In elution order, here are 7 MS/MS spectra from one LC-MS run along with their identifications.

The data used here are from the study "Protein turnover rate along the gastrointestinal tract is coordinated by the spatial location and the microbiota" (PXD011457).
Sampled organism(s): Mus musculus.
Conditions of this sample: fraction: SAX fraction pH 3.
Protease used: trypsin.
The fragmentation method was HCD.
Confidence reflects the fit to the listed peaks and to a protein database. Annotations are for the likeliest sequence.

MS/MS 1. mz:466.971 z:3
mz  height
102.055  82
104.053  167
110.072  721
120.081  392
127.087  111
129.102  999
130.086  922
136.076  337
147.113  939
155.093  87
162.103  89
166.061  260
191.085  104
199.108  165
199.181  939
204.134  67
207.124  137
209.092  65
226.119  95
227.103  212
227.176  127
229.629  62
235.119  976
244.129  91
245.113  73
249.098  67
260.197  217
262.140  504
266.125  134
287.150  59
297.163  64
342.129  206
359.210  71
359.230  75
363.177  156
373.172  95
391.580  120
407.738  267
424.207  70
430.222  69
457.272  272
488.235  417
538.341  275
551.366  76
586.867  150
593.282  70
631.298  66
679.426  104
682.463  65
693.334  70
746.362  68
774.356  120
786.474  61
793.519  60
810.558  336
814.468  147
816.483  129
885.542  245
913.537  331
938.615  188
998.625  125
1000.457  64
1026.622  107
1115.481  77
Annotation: 147.113 = y1 +K; 260.197 = y2 +I; 810.558 = y7; 938.615 = y8 +Q; 538.341 = y9 2+ +H; 359.230 = y9 3+; 586.867 = y10 2+ +P; 391.580 = y10 3+; 227.176 = b2 +LL; 129.102 = y1-H2O; 130.086 = y1-NH3; 199.181 = a2; 363.177 = int PHQ; 551.366 = int PRVVV; 110.072 = imm(H)
Interpretation: LLPHQPRVVVIK - 0.99
Taxon: Mus musculus

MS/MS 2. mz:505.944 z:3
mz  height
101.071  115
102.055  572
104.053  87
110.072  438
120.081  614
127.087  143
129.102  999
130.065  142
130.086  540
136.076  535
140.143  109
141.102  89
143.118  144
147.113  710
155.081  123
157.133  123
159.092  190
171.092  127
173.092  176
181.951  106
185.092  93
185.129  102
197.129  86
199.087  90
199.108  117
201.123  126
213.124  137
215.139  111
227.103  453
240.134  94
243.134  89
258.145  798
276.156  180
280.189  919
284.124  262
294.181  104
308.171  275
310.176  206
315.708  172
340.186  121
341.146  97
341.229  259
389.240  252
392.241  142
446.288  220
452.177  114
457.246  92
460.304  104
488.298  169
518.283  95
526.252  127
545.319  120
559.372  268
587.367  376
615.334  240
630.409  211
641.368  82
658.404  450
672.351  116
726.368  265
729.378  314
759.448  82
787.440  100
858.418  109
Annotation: 147.113 = y1 +K; 276.156 = y2 +E; 389.240 = y3 +L; 518.283 = y4 +E; 615.334 = y5 +P; 308.171 = y5 2+; 672.351 = y6 +G; 729.378 = y7 +G; 858.418 = y8 +E; 185.129 = b2 +LA; 341.229 = b3 +R; 488.298 = b4 +F; 587.367 = b5 +V; 658.404 = b6 +A; 787.440 = b7 +E; 129.102 = y1-H2O; 130.086 = y1-NH3; 258.145 = y2-H2O; 157.133 = a2; 460.304 = a4; 559.372 = a5; 630.409 = a6; 759.448 = a7; 284.124 = int GPE; 340.186 = int PEL; 341.146 = int EGGP; 102.055 = imm(E); 120.081 = imm(F)
Interpretation: LARFVAEGGPELEK - 0.99
Taxon: Mus musculus

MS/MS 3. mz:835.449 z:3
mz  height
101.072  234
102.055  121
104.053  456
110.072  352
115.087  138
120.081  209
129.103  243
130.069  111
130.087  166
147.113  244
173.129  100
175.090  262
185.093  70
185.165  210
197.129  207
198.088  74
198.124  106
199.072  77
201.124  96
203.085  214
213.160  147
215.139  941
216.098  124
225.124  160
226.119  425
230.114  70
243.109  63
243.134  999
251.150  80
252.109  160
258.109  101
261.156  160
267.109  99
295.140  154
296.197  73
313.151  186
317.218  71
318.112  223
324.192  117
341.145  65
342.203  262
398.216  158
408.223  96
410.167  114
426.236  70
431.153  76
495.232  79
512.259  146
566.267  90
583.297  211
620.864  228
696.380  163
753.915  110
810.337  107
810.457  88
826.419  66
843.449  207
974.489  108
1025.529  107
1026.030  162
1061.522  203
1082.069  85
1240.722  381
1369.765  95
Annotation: 147.113 = y1 +K; 317.218 = y3 +GL; 1240.722 = y11; 620.864 = y11 2+; 1369.765 = y12 +E; 753.915 = y13 2+ +H; 810.457 = y14 2+ +L; 1025.529 = y18 2+; 1082.069 = y19 2+ +L; 243.134 = b2 +EL; 342.203 = b3 +V; 129.103 = y1-H2O; 130.087 = y1-NH3; 225.124 = b2-H2O; 324.192 = b3-H2O; 102.055 = a1; 215.139 = a2; 431.153 = int SNND; 101.072 = imm(Q); 110.072 = imm(H); 1026.030 = y18 2+ isotope
Interpretation: ELVLSNNDLHEPGVRILC[Carbamidomethyl]QGLK - 0.90
Taxon: Mus musculus
Looks chimeric with: MADPQSIQESQNLSMFLANHNK, charge 3, m/z 835.06; its peaks: 203.085 = b2; 261.156 = y2; 318.112 = b3; 398.216 = y3; 512.259 = y4; 583.297 = y5; 696.380 = y6; 843.449 = y7; 974.489 = y8; 1061.522 = y9

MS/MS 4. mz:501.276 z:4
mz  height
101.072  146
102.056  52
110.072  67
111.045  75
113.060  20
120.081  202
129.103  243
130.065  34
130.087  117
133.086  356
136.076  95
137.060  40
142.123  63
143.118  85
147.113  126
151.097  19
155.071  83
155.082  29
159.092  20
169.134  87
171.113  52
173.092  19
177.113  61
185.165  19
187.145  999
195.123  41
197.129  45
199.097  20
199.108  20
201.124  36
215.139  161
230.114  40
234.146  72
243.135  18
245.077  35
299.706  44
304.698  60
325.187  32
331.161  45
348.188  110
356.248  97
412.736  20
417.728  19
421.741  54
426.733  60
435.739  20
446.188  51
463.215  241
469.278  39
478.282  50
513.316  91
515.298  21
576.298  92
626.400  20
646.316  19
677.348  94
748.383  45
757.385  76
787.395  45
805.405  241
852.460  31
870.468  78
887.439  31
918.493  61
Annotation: 147.113 = y1 +K; 234.146 = y2 +S; 348.188 = y3 +N; 463.215 = y4 +D; 576.298 = y5 +I; 677.348 = y6 +T; 748.383 = y7 +A; 805.405 = y8 +G; 918.493 = y9 +L; 515.298 = y14 3+; 215.139 = b2 +TI; 129.103 = y1-H2O; 130.087 = y1-NH3; 331.161 = y3-NH3; 446.188 = y4-NH3; 787.395 = y8-H2O; 197.129 = b2-H2O; 187.145 = a2; 143.118 = int LG-CO; 155.082 = int AT-H2O; 171.113 = int LG; 173.092 = int AT; 230.114 = int GAT; 243.135 = int IE; 245.077 = int ED; 513.316 = int LRDK; 102.056 = imm(E)
Interpretation: TIEDLRDKILGATIDNSK - 0.99
Taxon: Mus musculus

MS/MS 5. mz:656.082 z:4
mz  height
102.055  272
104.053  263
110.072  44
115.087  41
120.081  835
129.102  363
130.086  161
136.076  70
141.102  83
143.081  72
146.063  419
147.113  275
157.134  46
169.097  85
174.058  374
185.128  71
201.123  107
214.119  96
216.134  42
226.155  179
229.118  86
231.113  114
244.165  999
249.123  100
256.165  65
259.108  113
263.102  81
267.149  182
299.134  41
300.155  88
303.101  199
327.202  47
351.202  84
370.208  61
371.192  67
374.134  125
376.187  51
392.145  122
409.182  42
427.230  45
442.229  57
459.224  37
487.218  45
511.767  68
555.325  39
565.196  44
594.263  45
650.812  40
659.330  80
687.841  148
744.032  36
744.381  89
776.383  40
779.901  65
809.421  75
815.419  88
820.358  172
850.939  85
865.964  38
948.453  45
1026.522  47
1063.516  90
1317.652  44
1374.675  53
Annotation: 147.113 = y1 +K; 244.165 = y2 +P; 1063.516 = y11; 809.421 = y17 2+; 865.964 = y18 2+ +L; 174.058 = b1 +[Acetyl]-M; 303.101 = b2 +E; 565.196 = b4 +FD; 820.358 = b7 +LAA; 779.901 = b15 2+; 129.102 = y1-H2O; 130.086 = y1-NH3; 226.155 = y2-H2O; 948.453 = y10-H2O; 146.063 = a1; 115.087 = int AA-CO; 143.081 = int AA; 157.134 = int LA-CO; 185.128 = int LA; 201.123 = int DL-CO; 214.119 = int AAA; 216.134 = int SK; 229.118 = int DL; 256.165 = int LAA; 263.102 = int FD; 299.134 = int GPGS; 300.155 = int DLA; 327.202 = int LAAA; 370.208 = int PGSK; 371.192 = int DLAA; 374.134 = int EFD-H2O; 376.187 = int FDL; 392.145 = int EFD; 409.182 = int HVGD; 102.055 = imm(E); 104.053 = imm(M); 110.072 = imm(H); 120.081 = imm(F)
Interpretation: [Acetyl]-MEFDLAAALGPGSKKPEGAGHVGDPK - 0.90

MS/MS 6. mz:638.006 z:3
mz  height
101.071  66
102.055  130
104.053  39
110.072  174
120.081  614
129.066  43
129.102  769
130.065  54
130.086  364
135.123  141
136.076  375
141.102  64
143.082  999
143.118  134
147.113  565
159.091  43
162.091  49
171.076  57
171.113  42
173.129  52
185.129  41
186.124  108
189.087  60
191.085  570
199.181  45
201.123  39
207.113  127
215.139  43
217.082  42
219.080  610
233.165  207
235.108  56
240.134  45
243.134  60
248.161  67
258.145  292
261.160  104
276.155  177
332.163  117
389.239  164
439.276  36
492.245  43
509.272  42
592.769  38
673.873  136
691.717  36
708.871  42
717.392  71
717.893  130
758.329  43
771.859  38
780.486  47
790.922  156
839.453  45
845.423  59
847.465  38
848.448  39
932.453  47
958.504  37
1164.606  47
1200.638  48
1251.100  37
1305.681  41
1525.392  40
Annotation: 147.113 = y1 +K; 276.155 = y2 +E; 389.239 = y3 +L; 673.873 = y12 2+; 717.392 = y13 2+ +S; 790.922 = y14 2+ +F; 847.465 = y15 2+ +I; 219.080 = b2 +SM; 332.163 = b3 +I; 129.102 = y1-H2O; 130.086 = y1-NH3; 258.145 = y2-H2O; 708.871 = y13-NH3 2+; 191.085 = a2; 143.118 = int GI-CO; 171.113 = int GI; 207.113 = int FS-CO; 215.139 = int LE-CO; 233.165 = int IF-CO; 235.108 = int FS; 243.134 = int LE; 261.160 = int IF; 102.055 = imm(E); 104.053 = imm(M); 120.081 = imm(F); 136.076 = imm(Y)
Interpretation: SMIFSPASRVYNGILEK - 0.90
Taxon: Mus musculus

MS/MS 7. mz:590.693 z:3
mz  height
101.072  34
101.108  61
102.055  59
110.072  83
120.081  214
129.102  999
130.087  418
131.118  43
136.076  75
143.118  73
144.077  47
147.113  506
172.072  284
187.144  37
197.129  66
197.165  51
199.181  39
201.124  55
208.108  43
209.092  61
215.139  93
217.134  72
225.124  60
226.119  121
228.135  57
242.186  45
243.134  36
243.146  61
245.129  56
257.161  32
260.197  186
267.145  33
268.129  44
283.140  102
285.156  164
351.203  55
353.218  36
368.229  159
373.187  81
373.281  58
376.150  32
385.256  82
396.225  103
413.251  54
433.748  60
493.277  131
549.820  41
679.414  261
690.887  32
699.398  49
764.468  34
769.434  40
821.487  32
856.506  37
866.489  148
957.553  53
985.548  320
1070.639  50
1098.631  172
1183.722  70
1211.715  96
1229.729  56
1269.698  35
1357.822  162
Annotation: 147.113 = y1 +K; 260.197 = y2 +L; 373.281 = y3 +L; 187.144 = y3 2+; 1357.822 = y11; 679.414 = y11 2+; 764.468 = y13 2+ +GI; 821.487 = y14 2+ +N; 243.146 = b2 +KN; 413.251 = b4 +GI; 699.398 = b12 2+; 129.102 = y1-H2O; 130.087 = y1-NH3; 242.186 = y2-H2O; 226.119 = b2-NH3; 283.140 = b3-NH3; 396.225 = b4-NH3; 493.277 = b5-NH3; 690.887 = b12-NH3 2+; 101.108 = a1; 385.256 = a4; 285.156 = int NGI; 373.187 = int PFQ; 101.072 = imm(Q); 102.055 = imm(E); 120.081 = imm(F)
Interpretation: KNGIPFQLRTIELLK - 0.90